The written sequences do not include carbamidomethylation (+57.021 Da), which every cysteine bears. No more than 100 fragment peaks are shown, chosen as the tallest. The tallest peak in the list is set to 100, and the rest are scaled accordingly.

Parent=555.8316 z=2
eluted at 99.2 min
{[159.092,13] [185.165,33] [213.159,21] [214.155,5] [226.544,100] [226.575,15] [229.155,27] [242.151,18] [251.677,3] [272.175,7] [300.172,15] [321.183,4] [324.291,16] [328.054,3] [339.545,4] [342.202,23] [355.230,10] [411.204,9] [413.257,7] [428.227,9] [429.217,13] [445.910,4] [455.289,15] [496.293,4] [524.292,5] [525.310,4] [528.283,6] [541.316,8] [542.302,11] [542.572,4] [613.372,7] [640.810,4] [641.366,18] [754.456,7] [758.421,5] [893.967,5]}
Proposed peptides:
* LVELWLQLP | 99%
Chemical formula: C55H87N11O13
Precursor mass error: +0.1 ppm
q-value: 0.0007
Protein: tripeptidyl-peptidase II (FOMPIDRAFT_128300, S8DTV9)
Location: 637-645
Residues whose order the peaks leave open: L1-V2, L8-P9
Peak assignments: {"y(2)": 229.155, "b(2)": 213.159, "b(3)": 342.202, "b(4)": 455.289, "b(5)": 641.366, "b(6)": 754.456, "a(2)": 185.165, "a(5)": 613.372, "int LWL": 413.257, "int WLQ": 428.227, "int VELW": 528.283, "int LWLQ": 541.316, "immonium W": 159.092}

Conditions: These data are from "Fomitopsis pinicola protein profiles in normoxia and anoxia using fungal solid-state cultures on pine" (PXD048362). Organism: Fomitopsis pinicola. The proteins were cleaved with trypsin. The mass spectrometer was Orbitrap Exploris 480.